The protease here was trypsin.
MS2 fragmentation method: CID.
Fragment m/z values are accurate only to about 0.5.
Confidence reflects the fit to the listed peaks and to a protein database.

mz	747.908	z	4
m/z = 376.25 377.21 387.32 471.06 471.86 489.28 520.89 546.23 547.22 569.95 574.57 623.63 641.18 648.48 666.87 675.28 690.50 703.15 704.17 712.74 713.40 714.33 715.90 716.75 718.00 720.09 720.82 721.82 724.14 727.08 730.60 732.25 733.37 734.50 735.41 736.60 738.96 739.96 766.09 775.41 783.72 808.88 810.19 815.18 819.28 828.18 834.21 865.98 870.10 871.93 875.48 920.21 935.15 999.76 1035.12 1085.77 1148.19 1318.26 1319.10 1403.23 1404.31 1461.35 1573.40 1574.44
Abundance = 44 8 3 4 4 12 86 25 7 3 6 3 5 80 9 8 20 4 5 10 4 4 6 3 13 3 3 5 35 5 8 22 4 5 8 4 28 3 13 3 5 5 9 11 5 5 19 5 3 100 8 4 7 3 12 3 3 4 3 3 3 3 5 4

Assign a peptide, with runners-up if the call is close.
[+229.1629]-K[+229.1629]DAPAVPSAPPSYEEATSGEGLK[+229.1629]
Chance of being right: 0.99

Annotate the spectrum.
376.25 (y1), 377.21 (y1 13C), 387.32 (b3++), 489.28 (y2), 520.89 (b6++), 546.23 (y3), 547.22 (y3 13C), 648.48 (b9++), 675.28 (y4), 732.25 (y5), 733.37 (y5 13C), 819.28 (y6), 1035.12 (b16++)

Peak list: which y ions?
y1, y2, y3, y4, y5 and y6.

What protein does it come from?
Protein lifeguard 2 (Faim2, Q8K097), residues 27 to 49.

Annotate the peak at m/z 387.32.
The ion observed at m/z 387.32 is b3++. It represents the first 3 residues (KDA), charge 2+.